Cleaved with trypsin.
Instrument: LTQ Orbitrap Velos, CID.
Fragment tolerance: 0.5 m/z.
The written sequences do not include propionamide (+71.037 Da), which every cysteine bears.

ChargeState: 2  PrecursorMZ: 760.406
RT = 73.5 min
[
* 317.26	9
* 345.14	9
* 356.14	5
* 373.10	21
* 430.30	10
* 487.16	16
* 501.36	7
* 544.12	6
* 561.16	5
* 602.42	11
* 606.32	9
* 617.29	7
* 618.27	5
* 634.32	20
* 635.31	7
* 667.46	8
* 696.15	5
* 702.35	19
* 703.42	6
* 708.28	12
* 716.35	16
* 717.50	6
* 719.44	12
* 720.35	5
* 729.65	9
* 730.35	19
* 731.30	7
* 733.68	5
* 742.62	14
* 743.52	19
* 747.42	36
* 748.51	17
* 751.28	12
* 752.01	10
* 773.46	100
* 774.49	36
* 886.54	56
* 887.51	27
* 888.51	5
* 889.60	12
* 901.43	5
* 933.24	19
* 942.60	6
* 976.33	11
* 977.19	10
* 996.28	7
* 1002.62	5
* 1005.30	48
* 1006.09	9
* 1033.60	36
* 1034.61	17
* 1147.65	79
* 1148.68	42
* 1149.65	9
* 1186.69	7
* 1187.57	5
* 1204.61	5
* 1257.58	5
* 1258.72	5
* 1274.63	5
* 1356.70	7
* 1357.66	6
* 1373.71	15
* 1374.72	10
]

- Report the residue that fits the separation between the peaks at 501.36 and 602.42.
  The spacing of 101.06 matches threonine (T), whose residue mass is 101.05.

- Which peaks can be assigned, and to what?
  773.46,y8
1147.65,y11
886.54,y9
1148.68,y11+i
774.49,y8+i
1033.60,y10
747.42,b5
887.51,y9+i
373.10,b2
634.32,b4
730.35,b5-NH3
1034.61,y10+i
748.51,b5+i
487.16,b3
716.35,y7
1373.71,b12
751.28,p-H2O(2+)
719.44,a5
602.42,y6
430.30,y4
1374.72,b12+i
345.14,a2
317.26,y3
606.32,a4
667.46,y12(2+)
501.36,y5
731.30,b5-NH3+i
1186.69,b10-NH3
617.29,b4-NH3
1356.70,b12-NH3
635.31,b4+i
717.50,y7+i
1357.66,b12-NH3+i
1274.63,b11
356.14,b2-NH3
1257.58,b11-NH3
1187.57,b10-NH3+i
901.43,b7-NH3
1258.72,b11-NH3+i

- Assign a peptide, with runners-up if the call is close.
  WWNFLGNTALAVK
Estimated confidence: 0.99

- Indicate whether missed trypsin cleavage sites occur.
  The peptide contains none.

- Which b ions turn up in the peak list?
  b2, b3, b4, b5, b11 and b12.

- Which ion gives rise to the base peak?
  The peak at m/z 773.46 belongs to y8, i.e. the last 8 residues (GNTALAVK), charge 1+.

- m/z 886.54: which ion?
  The ion at m/z 886.54 is y9, corresponding to the last 9 residues (LGNTALAVK), charge 1+.